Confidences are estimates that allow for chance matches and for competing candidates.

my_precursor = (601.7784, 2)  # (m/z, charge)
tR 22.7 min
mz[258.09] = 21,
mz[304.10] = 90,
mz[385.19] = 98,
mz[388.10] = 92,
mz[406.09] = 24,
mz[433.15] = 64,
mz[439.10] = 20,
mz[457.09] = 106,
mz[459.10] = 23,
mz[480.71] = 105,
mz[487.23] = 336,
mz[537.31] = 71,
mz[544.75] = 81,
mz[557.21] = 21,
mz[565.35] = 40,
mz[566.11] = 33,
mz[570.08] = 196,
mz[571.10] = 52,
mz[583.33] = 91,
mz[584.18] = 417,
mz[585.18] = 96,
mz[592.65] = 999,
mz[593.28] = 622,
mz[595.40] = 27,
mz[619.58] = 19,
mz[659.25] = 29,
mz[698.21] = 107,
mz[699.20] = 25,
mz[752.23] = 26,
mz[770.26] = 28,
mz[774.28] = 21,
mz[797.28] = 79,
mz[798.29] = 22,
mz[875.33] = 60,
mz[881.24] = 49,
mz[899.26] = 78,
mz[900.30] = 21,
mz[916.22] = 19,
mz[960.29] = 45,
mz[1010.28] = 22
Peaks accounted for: y2 +ER at 304.10; y3 +E at 433.15; y4 +H at 570.08; y5 +Q at 698.21; y6 +V at 797.28; y7 +M(diox) at 960.29; y7^2+ at 480.71; y8^2+ +L at 537.31; b3 +ELM(diox) at 406.09; b6 +VQH at 770.26; b7 +E at 899.26; b3-H2O at 388.10; b6-H2O at 752.23; b7-H2O at 881.24; b8-H2O at 1010.28; precursor-H2O^2+ at 592.65; y4 isotope at 571.10; y5 isotope at 699.20; y6 isotope at 798.29; b7 isotope at 900.30
Candidates:
1. ELM(diox)VQHEER | 0.90
Modified residues: dioxidation on M3 | Theoretical neutral mass: 1201.5397 Da | Share of listed intensity explained: 50% | Backbone bonds with an ion: 7 of 8 | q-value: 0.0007 | From protein: Cytochrome bd-I ubiquinol oxidase subunit 1 (cydA, P0ABJ9) | Protein positions: 309-317 | Taxon: Escherichia coli | Precursor neutral mass: 1201.542 Da | Residues whose order the peaks leave open: E8-R9

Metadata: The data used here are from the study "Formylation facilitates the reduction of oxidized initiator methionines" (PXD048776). Origin (species): Escherichia coli. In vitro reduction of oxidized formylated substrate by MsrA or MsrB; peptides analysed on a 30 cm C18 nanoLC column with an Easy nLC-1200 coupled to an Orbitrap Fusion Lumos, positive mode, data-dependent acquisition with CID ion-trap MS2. Conditions of this sample: method: C18 nanoLC, Orbitrap Fusion Lumos, positive mode, DDA CID. Digestion protease: trypsin. Peptide fragmentation: CID. Fragment masses are of low resolution, good to about 0.5 m/z.